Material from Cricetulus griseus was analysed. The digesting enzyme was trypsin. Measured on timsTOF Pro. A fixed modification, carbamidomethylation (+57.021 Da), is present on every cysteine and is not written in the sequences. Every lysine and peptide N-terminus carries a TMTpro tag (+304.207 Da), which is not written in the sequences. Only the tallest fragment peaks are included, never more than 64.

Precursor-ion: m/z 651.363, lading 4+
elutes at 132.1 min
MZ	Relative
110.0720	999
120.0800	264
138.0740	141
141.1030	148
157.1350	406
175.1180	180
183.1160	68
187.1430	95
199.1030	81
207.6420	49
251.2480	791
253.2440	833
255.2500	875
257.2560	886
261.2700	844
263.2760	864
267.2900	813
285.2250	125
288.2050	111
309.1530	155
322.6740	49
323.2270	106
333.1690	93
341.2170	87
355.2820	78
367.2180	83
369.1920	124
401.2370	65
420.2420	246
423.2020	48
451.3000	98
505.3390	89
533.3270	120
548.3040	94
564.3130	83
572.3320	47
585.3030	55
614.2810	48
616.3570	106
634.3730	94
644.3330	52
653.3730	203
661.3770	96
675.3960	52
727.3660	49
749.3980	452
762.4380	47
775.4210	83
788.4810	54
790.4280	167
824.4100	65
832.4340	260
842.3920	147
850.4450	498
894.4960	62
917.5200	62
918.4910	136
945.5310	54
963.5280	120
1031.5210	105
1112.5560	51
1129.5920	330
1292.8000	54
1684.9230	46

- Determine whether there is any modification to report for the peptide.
  No, there is none to report.

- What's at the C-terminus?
  Arginine (R)

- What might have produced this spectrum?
  DITDTLVAINIPNGAHHLDLR (prob. 99%)

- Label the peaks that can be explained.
  immonium H 110.07, y1 175.12, y2 288.21, INI internal 341.22, b1 420.24, a2 505.34, b2 533.33, PNGAHH internal 614.28, b3-H2O 616.36, b3 634.37, y5 653.37, b4 749.40, y6 790.43, b5-H2O 832.43, b5 850.45, y8 918.49, b6-H2O 945.53, b6 963.53, y10-NH3 1112.56, y10 1129.59, b13 1684.92

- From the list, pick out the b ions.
  b1, b2, b3, b4, b5, b6 and b13.

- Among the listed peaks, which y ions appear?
  y1, y2, y5, y6, y8 and y10.

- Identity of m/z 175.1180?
  That peak, m/z 175.1180, is y1: the last residue (R), charge 1+.

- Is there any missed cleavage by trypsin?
  There are none.